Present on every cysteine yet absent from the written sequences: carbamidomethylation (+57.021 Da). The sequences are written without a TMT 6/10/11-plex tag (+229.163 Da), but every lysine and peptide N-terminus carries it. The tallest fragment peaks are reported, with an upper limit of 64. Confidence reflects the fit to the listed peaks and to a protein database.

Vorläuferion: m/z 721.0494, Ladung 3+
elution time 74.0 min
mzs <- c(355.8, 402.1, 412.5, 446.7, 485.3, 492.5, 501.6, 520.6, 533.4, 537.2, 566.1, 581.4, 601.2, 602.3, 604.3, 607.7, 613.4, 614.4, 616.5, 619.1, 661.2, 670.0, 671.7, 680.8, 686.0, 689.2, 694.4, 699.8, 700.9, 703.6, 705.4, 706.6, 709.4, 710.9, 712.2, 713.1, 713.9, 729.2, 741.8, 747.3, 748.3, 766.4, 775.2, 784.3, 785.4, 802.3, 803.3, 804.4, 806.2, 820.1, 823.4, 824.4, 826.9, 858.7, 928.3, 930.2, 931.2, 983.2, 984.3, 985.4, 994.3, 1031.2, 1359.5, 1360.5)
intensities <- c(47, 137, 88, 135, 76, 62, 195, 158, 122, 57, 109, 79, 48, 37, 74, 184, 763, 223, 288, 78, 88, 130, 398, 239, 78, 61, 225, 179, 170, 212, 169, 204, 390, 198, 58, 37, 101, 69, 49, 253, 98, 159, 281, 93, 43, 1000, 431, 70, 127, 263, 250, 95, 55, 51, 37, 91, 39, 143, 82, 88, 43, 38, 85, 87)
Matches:
  LAAQPLCM[Oxidation]TQPTASGTLR, probability 99%
Chemical formula: C88[13C]4H158N25[15N]O29S2
Precursor error: +1.4 ppm
Bonds covered: 10 of 17
Observed mass: 2160.126 Da
Annotation: 802.3 (y8), 613.4 (b4), 803.3 (y8 M+1), 671.7 (b10-H2O^2), 616.5 (b9^2), 775.2 (y14^2), 823.4 (b6), 680.8 (b10^2), 614.4 (b4 M+1), 705.4 (y7), 670.0 (y12^2), 533.4 (y5), 824.4 (b6 M+1), 784.3 (y8-H2O), 1360.5 (b10 M+1), 1359.5 (b10), 485.3 (b3), 604.3 (y6), 858.7 (b14^2), 994.3 (b17^2), 928.3 (b16-H2O^2)

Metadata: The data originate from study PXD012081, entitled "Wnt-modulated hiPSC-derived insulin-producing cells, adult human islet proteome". Sampled organism(s): Homo sapiens. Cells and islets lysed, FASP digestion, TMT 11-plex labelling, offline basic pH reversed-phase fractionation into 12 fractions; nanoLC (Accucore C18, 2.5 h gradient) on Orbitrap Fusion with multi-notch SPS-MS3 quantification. Sample conditions: run type: fraction series; material: hiPSC-derived pancreatic endocrine cells and adult pancreatic islets (mixed in TMT pool); extract: basic pH reversed-phase peptide fraction. Protein cleavage by trypsin. For these measurements the instrument was Orbitrap Fusion and fragmentation was done by CID. Low-resolution MS/MS; allow 0.5 m/z on fragment masses.